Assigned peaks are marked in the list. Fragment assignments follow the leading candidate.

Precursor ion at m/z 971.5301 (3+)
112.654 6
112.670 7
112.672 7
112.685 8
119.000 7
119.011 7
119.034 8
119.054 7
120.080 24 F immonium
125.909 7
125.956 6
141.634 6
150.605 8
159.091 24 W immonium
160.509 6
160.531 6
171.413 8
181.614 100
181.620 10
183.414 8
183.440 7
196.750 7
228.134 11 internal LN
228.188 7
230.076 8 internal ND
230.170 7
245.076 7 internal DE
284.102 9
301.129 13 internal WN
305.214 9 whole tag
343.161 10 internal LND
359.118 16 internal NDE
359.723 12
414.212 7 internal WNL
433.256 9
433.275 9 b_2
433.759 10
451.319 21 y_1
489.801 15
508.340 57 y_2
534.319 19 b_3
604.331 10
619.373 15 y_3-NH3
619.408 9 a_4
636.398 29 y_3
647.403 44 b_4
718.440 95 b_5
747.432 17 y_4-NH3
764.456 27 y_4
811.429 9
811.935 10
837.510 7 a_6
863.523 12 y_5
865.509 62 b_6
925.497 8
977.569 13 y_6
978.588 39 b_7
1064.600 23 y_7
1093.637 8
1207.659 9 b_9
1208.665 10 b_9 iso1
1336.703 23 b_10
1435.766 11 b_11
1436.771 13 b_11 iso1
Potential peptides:
1. (tmtpro)-GATLAFLNDEVWNLSNVQQGK(tmtpro): confident, 99%
Monoisotopic mass: 2911.5689 Da; Mass error: -0.1 ppm; Share of listed intensity explained: 66%; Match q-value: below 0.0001; Protein: Quinone oxidoreductase-like protein 1 (CRYZL1, O95825); Species: Homo sapiens; Order taken from the database: G1-A2, N8-D9, W12-L14

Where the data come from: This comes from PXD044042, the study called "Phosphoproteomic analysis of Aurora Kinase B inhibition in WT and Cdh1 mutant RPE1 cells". In terms of species, the sample is from Homo sapiens. Sample conditions: strain: RPE1; material: cells; tmt mix: wild type and Cdh1 mutant, barasertib and untreated. Peptides were generated by digestion with trypsin. Data were collected with HCD fragmentation on Orbitrap Eclipse.